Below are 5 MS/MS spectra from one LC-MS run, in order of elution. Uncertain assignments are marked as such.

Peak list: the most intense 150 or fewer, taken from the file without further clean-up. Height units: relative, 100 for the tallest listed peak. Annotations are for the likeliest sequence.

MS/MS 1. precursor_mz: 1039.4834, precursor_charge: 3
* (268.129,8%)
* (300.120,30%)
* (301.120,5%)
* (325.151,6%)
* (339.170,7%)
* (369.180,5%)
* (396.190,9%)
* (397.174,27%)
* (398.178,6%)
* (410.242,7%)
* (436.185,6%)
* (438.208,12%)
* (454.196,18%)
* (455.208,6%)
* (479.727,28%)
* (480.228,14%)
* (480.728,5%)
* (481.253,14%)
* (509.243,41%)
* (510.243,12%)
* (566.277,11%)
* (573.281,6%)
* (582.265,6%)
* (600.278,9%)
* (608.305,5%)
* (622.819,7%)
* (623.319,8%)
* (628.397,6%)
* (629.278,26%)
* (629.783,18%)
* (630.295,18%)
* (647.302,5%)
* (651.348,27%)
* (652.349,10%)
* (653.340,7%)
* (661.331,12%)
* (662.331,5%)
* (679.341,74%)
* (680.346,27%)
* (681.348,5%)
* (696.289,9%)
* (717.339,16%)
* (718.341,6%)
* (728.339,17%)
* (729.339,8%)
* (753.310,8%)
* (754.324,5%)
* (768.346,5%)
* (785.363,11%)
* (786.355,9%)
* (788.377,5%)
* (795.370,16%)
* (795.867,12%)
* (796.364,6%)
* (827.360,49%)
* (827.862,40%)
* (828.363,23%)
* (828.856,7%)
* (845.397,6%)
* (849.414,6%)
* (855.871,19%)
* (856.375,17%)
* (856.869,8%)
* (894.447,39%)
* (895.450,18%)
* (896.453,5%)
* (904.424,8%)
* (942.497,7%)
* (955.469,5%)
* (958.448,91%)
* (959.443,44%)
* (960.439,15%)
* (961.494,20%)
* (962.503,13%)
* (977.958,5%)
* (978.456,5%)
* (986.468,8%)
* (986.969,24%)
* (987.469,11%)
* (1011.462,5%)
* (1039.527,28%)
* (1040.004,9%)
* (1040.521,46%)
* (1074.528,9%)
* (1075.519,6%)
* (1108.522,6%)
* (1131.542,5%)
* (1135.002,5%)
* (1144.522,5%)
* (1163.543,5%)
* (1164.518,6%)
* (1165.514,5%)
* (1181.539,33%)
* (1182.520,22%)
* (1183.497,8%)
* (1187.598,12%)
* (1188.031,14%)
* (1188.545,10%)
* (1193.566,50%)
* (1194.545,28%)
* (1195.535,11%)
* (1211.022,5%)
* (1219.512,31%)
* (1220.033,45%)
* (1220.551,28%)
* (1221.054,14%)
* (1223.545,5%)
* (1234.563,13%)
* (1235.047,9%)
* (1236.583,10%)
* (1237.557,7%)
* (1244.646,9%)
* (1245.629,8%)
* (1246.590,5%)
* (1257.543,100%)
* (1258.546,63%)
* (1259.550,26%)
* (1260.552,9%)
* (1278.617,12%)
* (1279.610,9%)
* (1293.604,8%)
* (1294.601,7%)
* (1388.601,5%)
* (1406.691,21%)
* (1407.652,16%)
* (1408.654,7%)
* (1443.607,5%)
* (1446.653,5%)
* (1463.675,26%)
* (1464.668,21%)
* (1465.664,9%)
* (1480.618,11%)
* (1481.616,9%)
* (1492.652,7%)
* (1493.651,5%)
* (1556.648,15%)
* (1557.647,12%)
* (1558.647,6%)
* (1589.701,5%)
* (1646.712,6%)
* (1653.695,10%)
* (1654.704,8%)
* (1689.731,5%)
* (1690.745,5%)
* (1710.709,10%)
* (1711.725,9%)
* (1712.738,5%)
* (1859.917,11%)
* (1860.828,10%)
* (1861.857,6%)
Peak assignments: y5 573.281 | y6 630.295 | y7 717.339 | y8 788.377 | y9 845.397 | y10 958.448 | y10(2+) 479.727 | y12 1144.522 | y13 1257.543 | y13(2+) 629.278 | y15 1443.607 | y16 1556.648 | y17 1653.695 | y17(2+) 827.360 | y18 1710.709 | y18(2+) 855.871 | y25(2+) 1219.512 | y29(2+) 1388.601 | b7 608.305 | b8 679.341 | b10 849.414 | b12 1074.528 | b13 1131.542 | b14 1278.617 | b15 1406.691 | b16 1463.675 | y7-CH4SO 653.340 | y10-CH4SO 894.447 | y25-NH3(2+) 1211.022 | b8-H2O 661.331 | b16-NH3 1446.653 | a8 651.348 | int P(ox)GP 268.129 | int P(ox)GE 300.120 | int GPP(ox)G 325.151 | int P(ox)GPQ 396.190 | int PP(ox)GE 397.174 | int P(ox)GPQGF 600.278 | int P(ox)GE+i 301.120 | int PP(ox)GE+i 398.178 | y10(2+)+i 480.228 | y10(2+)+2i 480.728 | y13(2+)+i 629.783 | a8+i 652.349 | b8-H2O+i 662.331 | b8+i 680.346 | b8+2i 681.348 | y7+i 718.341 | y17(2+)+i 827.862 | y17(2+)+2i 828.363 | y18(2+)+i 856.375 | y10-CH4SO+i 895.450 | y10-CH4SO+2i 896.453 | y10+i 959.443 | y10+2i 960.439 | y13+i 1258.546 | y13+2i 1259.550 | y13+3i 1260.552 | b14+i 1279.610 | b16+i 1464.668 | b16+2i 1465.664 | y16+i 1557.647 | y16+2i 1558.647 | y17+i 1654.704 | y18+i 1711.725 | y18+2i 1712.738
Best hit: GLP(ox)GPP(ox)GAP(ox)GPQGFQGPP(ox)GEP(ox)GEP(ox)GASGPM(ox)GPR
How sure: fair

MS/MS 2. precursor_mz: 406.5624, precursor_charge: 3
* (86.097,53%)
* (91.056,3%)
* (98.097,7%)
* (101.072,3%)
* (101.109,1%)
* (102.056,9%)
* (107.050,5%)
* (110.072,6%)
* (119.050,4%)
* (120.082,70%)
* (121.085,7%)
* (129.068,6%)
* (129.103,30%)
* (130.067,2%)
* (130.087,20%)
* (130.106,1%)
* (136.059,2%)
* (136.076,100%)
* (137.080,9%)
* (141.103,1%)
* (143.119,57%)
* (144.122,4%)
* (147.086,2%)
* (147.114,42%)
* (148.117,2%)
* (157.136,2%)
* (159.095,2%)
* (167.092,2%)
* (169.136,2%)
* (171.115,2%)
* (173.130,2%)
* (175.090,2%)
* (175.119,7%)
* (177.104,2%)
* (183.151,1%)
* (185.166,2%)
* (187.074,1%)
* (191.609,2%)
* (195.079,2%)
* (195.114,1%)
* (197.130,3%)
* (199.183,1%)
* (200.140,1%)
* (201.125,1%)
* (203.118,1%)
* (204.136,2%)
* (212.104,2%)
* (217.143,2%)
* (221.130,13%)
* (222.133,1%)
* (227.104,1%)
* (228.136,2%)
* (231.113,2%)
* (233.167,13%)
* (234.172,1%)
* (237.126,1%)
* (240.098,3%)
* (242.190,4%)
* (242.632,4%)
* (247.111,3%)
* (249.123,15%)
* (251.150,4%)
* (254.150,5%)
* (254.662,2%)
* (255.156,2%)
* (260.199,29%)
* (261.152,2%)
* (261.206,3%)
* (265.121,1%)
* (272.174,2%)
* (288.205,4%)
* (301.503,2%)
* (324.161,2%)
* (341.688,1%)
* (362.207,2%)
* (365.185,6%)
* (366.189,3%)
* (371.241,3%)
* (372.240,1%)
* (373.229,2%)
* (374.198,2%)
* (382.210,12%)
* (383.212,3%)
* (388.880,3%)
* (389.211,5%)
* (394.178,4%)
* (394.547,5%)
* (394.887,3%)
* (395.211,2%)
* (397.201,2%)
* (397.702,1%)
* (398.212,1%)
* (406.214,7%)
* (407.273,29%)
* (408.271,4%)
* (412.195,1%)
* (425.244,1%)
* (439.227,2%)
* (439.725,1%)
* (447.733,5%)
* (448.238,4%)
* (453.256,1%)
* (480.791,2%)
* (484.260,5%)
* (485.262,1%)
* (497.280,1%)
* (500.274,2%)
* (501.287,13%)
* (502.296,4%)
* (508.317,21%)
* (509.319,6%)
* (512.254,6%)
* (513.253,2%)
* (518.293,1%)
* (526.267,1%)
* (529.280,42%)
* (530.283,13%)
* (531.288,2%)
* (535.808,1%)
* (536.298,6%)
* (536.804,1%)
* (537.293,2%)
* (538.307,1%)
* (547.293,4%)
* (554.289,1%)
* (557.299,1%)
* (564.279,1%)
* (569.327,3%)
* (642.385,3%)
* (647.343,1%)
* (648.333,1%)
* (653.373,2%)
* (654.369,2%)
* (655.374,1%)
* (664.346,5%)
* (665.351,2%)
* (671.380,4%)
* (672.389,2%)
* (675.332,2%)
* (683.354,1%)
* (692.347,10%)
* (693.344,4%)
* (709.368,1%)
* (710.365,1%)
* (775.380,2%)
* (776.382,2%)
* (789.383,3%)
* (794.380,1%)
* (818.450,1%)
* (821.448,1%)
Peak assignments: y1 147.114 | y2 260.199 | y3(2+) 204.136 | y4 508.317 | y4(2+) 254.662 | y5 671.380 | y6 818.450 | y7(2+) 480.791 | b4 547.293 | y1-H2O 129.103 | y1-NH3 130.087 | y2-H2O 242.190 | y5-H2O 653.373 | y8-H2O(2+) 535.808 | y8-NH3(2+) 536.298 | b2-H2O 240.098 | b3-H2O 382.210 | b3-H2O(2+) 191.609 | b4-H2O 529.280 | b5-H2O 692.347 | b6-NH3 794.380 | b6-H2O(2+) 397.201 | a1 102.056 | int TF-CO 221.130 | int TF-H2O 231.113 | int YT-CO 237.126 | int YT-H2O 247.111 | int TF 249.123 | int YT 265.121 | int TFL 362.207 | int K(me)FY 453.256 | imm(L/I) 86.097 | imm(Q) 101.072 | imm(K) 101.109 | imm(F) 120.082 | imm(Y) 136.076 | imm(F)+i 121.085 | y1-H2O+i 130.106 | imm(Y)+i 137.080 | y1+i 148.117 | int TF-CO+i 222.133 | b3-H2O+i 383.212 | b6-H2O(2+)+i 397.702 | y4+i 509.319 | b4-H2O+i 530.283 | b4-H2O+2i 531.288 | y8-NH3(2+)+i 536.804 | y5+i 672.389 | b5-H2O+i 693.344
Best hit: EQK(me)FYTFLK
How sure: good
Share of listed intensity explained: 62% | Stretches of unproven order: E1-Q2

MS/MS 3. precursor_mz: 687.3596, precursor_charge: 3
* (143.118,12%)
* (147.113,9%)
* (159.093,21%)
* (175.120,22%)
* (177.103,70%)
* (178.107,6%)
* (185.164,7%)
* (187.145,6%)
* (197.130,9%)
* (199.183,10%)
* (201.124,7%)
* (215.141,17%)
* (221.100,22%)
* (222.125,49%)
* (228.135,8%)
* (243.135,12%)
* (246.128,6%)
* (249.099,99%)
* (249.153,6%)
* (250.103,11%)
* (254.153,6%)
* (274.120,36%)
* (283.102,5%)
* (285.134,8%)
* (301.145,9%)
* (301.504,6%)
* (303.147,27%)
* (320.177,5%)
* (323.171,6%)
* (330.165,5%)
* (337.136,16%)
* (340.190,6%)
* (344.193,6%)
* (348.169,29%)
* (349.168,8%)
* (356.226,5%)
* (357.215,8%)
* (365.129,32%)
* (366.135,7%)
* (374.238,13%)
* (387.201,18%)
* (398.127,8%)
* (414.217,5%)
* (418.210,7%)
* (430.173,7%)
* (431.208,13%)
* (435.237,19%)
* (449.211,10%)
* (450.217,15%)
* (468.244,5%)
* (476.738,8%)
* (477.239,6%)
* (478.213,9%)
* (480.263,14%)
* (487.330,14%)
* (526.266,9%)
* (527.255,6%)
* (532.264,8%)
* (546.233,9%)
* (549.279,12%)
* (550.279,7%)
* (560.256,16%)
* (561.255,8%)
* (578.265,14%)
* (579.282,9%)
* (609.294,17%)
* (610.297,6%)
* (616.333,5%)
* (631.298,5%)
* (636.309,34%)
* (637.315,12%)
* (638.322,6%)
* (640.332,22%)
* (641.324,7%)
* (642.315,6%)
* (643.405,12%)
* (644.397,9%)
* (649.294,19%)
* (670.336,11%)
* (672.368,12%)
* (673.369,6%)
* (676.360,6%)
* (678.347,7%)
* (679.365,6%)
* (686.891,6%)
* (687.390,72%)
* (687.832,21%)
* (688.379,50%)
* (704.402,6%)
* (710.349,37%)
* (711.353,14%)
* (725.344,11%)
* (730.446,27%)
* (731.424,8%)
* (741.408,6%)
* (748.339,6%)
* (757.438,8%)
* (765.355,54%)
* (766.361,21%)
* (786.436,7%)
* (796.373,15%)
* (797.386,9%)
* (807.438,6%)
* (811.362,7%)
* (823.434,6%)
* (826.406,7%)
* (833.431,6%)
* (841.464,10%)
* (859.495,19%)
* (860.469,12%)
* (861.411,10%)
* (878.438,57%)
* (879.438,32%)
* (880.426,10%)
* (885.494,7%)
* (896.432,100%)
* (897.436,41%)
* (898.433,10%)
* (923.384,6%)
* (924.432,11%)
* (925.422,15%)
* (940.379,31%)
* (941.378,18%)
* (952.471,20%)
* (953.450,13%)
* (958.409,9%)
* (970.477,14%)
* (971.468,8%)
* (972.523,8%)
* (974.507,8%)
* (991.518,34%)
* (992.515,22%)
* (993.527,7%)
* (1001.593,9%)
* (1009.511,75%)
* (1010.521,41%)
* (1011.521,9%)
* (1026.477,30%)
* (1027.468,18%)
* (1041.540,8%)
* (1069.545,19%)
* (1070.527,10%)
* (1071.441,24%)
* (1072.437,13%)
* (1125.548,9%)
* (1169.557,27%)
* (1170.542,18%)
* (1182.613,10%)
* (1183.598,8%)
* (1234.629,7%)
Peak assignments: y1 175.120 | y3 435.237 | y4 549.279 | y5 636.309 | y6 765.355 | y7 878.438 | y8 991.518 | y11 1234.629 | b2 301.145 | b4 527.255 | b5 640.332 | b6 826.406 | b8 970.477 | b9 1069.545 | b10 1182.613 | y3-NH3 418.210 | y6-NH3 748.339 | y7-NH3 861.411 | y7-NH3(2+) 431.208 | y8-NH3 974.507 | b8-H2O 952.471 | b8-NH3 953.450 | b8-H2O(2+) 476.738 | b9-H2O(2+) 526.266 | a9 1041.540 | int LES 330.165 | int PEL 340.190 | int GSVL 357.215 | imm(W) 159.093 | b8-H2O(2+)+i 477.239 | y4+i 550.279 | y5+i 637.315 | y5+2i 638.322 | y6+i 766.361 | y7+i 879.438 | y8+i 992.515 | y8+2i 993.527
Best hit: (cam)-KDPELWGSVLLESNPYR
How sure: speculative
Not ruled out: K(cam)DPELWGSVLLESNPYR [speculative]; KD(cam)PELWGSVLLESNPYR [speculative]; KDPE(cam)LWGSVLLESNPYR [speculative]
Localization is not certain.

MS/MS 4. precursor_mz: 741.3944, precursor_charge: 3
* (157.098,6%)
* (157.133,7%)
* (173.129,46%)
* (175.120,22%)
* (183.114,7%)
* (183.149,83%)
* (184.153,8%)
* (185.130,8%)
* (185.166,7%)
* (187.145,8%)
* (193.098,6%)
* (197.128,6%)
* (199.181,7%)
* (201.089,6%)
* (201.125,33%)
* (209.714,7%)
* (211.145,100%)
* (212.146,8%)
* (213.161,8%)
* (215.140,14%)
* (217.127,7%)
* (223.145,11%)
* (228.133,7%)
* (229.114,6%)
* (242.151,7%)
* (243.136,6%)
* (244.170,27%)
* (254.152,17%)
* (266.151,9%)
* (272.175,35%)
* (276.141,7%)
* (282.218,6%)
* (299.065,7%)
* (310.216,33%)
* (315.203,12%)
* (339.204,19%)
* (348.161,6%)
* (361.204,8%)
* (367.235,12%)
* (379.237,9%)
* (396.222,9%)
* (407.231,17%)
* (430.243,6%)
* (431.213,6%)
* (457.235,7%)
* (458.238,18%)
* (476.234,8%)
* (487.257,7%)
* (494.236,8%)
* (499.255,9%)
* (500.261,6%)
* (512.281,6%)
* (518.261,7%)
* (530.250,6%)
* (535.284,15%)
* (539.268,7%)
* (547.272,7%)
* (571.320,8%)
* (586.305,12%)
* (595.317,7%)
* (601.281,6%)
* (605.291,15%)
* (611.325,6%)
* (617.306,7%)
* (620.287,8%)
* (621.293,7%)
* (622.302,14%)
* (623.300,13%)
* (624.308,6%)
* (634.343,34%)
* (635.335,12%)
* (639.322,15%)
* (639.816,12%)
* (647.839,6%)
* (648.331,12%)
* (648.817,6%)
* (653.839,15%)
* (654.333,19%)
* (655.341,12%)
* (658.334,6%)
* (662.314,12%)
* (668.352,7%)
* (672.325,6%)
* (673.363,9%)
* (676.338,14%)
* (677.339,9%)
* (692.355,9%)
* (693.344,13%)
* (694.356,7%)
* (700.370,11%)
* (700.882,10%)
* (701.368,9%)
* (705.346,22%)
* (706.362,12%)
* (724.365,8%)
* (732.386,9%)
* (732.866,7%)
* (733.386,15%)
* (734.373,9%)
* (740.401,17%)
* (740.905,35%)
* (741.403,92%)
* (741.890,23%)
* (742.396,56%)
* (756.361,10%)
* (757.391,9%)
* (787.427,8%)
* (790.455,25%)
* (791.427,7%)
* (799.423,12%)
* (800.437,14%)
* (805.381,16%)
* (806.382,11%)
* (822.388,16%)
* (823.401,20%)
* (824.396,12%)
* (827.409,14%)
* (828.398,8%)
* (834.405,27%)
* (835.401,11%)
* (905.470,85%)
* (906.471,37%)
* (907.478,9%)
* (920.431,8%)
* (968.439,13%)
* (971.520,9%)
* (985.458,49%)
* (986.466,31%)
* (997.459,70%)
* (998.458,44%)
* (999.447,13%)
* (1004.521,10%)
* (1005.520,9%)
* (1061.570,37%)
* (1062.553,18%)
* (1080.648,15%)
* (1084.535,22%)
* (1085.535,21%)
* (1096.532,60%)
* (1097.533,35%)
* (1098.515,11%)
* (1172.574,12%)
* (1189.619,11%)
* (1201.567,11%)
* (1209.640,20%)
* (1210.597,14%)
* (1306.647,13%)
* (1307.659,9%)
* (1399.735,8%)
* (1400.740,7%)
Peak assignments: y2 244.170 | y3 407.231 | y4 535.284 | y7 790.455 | y8 905.470 | y10 1061.570 | y11 1189.619 | y11(2+) 595.317 | y13 1399.735 | y13(2+) 700.370 | y15(2+) 800.437 | b2 201.125 | b7 694.356 | b8 823.401 | y4-NH3 518.261 | y11-NH3 1172.574 | y15-H2O(2+) 791.427 | b2-H2O 183.114 | b3-H2O 254.152 | b5-H2O 458.238 | b7-H2O 676.338 | b8-H2O 805.381 | b12-NH3 1201.567 | a2 173.129 | int IAG 242.151 | int PIQ 339.204 | int PIQG 396.222 | b7-H2O+i 677.339 | b8-H2O+i 806.382 | y8+i 906.471 | y8+2i 907.478 | y13+i 1400.740
Best hit: SIAGFFAEPIQGVN(deam)GVVQYPK
How sure: firm
Share of listed intensity explained: 24% | Stretches of unproven order: S1-I2, A3-F6, P9-I10, G12-V13, G15-V17, P20-K21

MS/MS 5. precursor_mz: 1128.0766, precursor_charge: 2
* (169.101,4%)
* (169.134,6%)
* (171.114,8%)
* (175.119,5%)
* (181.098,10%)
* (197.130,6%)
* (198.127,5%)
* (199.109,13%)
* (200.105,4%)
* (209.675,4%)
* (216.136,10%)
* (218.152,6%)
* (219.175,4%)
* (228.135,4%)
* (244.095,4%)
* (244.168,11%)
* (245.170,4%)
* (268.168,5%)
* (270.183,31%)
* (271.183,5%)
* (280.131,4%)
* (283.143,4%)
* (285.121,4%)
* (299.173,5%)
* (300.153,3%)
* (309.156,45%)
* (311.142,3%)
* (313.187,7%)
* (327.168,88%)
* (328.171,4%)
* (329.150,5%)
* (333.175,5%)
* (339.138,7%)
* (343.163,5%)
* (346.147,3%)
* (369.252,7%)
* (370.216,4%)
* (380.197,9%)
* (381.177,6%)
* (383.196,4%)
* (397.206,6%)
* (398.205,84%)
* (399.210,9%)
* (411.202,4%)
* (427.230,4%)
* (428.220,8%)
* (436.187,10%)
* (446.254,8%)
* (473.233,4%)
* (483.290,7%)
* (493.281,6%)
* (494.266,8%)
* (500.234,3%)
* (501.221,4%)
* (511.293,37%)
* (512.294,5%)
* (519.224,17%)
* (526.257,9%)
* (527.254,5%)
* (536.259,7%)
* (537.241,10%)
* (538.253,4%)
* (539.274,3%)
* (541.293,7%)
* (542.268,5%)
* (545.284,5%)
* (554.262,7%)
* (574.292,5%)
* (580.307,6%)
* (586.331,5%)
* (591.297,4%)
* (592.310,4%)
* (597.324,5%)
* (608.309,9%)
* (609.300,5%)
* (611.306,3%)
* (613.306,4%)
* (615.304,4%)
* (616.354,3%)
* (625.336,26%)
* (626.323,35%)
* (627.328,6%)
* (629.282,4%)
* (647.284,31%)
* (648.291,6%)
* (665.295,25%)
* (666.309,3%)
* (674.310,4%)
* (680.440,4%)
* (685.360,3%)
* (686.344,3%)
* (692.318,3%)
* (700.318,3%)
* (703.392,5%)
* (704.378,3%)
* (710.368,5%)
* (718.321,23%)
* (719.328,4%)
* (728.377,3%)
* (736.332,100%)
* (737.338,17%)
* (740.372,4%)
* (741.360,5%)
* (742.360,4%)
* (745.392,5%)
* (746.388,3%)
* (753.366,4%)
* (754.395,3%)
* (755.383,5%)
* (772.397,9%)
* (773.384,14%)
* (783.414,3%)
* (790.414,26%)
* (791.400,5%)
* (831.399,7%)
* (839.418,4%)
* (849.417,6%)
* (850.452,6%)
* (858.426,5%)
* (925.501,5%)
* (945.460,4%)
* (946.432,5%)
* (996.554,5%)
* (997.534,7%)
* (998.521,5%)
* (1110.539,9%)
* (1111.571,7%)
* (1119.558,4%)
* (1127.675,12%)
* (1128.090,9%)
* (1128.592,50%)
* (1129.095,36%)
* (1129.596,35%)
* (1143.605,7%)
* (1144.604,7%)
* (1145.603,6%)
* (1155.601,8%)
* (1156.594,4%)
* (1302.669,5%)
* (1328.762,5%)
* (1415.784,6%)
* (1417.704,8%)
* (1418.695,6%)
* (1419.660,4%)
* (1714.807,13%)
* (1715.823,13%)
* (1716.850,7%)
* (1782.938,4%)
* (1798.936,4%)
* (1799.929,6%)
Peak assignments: y2 218.152 | y3 333.175 | y4 446.254 | y6 616.354 | y7 703.392 | y8 850.452 | y9 997.534 | y11 1155.601 | y12 1302.669 | y13 1417.704 | y16 1714.807 | b2 270.183 | b3 369.252 | b5 541.293 | y16-NH3(2+) 849.417 | parent-NH3(2+) 1119.558 | b2+i 271.183 | y13+i 1418.695 | y16+i 1715.823
Best hit: IK(fo)VGDPAEDFGTFFSAVIDAK
How sure: speculative
Not ruled out: (fo)-IKVGDPAEDFGTFFSAVIDAK [speculative]
Localization is not certain.

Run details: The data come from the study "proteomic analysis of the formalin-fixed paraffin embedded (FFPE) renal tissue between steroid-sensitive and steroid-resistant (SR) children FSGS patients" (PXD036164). The biological material was derived from Homo sapiens. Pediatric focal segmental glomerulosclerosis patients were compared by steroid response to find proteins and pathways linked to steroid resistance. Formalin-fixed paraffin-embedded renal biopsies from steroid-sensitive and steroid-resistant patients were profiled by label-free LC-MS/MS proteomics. Sample details: material: kidney biopsy, formalin-fixed paraffin-embedded; clinical group: focal segmental glomerulosclerosis (children). The digest was prepared with trypsin. Recorded with HCD fragmentation (instrument: Q Exactive HF).